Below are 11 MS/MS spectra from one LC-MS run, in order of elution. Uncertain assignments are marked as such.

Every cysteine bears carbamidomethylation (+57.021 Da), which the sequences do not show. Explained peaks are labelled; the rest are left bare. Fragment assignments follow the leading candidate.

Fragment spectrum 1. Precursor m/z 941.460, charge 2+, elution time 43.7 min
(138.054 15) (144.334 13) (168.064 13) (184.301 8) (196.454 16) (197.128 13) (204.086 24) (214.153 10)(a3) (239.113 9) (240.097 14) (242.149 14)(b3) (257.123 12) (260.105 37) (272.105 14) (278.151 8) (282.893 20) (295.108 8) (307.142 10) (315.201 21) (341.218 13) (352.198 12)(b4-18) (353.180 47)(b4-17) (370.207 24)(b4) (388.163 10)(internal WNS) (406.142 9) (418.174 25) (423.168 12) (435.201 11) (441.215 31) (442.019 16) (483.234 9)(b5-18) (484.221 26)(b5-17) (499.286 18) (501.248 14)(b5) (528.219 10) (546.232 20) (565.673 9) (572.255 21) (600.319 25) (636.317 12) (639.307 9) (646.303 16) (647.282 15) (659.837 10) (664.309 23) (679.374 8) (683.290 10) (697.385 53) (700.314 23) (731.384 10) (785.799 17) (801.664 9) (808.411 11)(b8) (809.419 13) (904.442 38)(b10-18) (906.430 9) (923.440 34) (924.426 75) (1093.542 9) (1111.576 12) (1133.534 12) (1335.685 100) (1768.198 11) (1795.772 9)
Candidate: VAAQMLHGGGARWNSGNR [0.70]

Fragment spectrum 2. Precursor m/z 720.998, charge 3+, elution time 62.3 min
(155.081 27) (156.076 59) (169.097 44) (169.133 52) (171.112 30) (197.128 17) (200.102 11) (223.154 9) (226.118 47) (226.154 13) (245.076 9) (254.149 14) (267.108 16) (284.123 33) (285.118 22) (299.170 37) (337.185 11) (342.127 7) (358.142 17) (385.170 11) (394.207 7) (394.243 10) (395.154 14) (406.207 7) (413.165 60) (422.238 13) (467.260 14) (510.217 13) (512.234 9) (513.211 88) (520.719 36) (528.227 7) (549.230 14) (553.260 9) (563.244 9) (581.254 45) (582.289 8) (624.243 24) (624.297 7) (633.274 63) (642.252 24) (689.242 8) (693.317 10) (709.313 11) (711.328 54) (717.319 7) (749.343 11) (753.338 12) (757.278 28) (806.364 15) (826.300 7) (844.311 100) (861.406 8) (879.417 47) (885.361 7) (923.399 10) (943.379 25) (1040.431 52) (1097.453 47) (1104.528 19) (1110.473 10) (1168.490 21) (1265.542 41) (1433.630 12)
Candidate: unknown

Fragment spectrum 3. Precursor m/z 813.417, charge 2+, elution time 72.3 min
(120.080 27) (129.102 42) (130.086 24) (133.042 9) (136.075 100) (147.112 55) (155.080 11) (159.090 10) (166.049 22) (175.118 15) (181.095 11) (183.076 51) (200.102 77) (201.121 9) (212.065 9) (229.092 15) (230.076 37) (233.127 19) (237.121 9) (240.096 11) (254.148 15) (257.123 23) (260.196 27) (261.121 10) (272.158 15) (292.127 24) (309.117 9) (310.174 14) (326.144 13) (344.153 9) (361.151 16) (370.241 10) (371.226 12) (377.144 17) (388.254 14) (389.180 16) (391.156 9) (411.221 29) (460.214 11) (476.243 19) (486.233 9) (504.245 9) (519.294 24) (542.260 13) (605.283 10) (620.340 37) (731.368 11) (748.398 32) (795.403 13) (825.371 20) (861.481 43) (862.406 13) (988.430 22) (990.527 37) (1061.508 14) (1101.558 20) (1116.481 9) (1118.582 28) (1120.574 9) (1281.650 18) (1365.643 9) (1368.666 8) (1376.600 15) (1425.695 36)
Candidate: no reliable match

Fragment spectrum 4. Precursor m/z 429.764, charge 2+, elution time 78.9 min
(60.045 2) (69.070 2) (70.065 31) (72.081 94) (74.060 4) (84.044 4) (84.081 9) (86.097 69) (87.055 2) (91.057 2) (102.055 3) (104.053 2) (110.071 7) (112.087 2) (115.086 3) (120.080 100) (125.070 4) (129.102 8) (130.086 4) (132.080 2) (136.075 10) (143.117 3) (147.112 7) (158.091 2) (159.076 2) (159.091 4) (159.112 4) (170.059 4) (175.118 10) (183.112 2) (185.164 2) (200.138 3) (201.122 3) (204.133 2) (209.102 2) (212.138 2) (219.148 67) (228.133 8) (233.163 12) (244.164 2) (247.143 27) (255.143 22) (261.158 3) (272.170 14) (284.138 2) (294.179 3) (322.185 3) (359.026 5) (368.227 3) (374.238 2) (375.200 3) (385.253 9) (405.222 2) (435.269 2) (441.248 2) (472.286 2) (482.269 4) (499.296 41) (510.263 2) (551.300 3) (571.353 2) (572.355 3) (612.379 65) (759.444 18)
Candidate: no peptide assigned

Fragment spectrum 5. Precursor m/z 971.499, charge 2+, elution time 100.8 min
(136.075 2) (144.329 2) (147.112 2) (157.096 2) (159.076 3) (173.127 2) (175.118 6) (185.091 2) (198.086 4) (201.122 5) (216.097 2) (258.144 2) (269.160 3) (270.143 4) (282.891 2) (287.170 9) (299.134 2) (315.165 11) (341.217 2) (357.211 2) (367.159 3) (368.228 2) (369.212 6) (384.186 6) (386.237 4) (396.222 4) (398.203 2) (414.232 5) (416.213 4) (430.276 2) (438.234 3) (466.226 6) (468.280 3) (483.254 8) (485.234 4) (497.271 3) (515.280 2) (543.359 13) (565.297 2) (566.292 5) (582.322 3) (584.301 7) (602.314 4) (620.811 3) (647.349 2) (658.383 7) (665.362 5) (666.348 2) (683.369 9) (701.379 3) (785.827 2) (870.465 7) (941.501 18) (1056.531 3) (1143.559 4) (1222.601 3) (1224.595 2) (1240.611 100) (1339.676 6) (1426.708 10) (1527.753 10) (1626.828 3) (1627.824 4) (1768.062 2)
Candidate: unassigned

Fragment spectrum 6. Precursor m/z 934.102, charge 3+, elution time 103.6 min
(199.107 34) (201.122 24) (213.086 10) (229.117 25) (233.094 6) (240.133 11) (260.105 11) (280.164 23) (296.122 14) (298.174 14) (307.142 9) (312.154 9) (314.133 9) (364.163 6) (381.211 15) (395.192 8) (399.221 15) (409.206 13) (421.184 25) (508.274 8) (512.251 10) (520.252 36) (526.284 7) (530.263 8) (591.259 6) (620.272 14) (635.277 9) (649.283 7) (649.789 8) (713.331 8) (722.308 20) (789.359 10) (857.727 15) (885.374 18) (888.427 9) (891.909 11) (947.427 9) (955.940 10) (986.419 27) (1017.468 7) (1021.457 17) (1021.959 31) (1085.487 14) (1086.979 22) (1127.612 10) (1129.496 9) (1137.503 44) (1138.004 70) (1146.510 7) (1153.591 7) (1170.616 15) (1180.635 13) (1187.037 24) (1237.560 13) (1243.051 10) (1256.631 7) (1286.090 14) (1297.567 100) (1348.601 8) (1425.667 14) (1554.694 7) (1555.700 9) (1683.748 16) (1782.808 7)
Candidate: no peptide assigned

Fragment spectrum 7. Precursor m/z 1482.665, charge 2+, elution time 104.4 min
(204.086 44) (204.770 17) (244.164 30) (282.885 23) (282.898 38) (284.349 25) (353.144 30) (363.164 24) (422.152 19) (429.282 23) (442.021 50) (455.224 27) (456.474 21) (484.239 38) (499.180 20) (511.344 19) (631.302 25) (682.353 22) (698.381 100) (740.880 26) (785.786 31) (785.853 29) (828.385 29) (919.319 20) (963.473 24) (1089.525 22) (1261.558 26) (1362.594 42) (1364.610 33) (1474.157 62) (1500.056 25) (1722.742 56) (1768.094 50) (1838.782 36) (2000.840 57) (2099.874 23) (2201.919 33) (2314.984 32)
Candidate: not identified

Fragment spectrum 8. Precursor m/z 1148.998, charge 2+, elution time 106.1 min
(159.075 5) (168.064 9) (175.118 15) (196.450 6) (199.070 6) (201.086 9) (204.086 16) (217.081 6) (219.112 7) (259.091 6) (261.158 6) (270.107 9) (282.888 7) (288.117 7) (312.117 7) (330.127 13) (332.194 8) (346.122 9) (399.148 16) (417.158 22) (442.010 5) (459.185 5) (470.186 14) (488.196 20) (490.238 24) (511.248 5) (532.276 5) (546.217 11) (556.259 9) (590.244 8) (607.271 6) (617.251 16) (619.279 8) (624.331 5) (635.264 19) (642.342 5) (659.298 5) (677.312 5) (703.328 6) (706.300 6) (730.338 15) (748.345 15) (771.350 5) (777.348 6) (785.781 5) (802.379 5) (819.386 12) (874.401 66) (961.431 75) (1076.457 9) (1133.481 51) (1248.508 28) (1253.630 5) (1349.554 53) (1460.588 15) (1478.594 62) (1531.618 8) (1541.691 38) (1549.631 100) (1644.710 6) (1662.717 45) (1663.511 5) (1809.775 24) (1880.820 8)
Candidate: unassigned

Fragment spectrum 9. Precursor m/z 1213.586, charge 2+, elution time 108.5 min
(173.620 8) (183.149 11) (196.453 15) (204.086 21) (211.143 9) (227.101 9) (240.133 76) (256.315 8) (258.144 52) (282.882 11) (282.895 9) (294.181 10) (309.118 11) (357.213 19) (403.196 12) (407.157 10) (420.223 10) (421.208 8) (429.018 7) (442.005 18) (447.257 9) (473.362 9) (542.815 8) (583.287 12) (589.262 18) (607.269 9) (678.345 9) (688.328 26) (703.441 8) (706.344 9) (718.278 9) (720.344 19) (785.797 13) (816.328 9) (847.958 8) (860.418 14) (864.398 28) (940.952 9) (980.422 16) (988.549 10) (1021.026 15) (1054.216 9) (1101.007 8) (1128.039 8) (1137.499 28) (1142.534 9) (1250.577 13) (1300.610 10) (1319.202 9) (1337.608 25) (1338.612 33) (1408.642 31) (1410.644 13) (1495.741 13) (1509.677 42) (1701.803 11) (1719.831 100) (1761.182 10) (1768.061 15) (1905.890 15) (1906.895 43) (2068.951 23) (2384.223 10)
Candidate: no peptide assigned

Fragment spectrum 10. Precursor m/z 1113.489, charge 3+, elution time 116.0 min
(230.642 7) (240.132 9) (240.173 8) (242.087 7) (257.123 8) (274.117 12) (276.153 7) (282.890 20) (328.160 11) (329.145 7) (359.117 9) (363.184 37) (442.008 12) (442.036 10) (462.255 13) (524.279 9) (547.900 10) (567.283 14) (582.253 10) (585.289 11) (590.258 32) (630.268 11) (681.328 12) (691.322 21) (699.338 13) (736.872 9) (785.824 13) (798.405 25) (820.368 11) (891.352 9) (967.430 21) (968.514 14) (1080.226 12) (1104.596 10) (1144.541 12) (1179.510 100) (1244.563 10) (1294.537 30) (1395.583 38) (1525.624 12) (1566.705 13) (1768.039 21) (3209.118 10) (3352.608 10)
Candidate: none found

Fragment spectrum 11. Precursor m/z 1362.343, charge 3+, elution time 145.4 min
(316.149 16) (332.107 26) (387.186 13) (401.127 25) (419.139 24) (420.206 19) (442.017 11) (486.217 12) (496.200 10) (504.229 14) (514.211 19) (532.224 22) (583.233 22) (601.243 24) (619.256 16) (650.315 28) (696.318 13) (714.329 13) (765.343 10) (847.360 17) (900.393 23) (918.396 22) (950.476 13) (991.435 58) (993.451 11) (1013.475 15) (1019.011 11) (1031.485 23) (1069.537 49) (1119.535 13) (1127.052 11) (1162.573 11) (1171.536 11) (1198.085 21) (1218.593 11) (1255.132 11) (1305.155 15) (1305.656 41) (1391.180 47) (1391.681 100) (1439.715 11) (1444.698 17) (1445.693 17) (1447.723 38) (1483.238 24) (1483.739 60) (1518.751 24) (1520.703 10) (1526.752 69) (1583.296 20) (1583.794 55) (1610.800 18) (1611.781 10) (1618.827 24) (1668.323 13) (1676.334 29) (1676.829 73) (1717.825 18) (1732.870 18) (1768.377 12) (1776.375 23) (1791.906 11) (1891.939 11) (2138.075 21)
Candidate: none found

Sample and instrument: The material is from Sparus aurata. Recorded for this sample: material: skin mucus; treatment: hypoxia. The protease used was trypsin. The measurements were made on Q Exactive.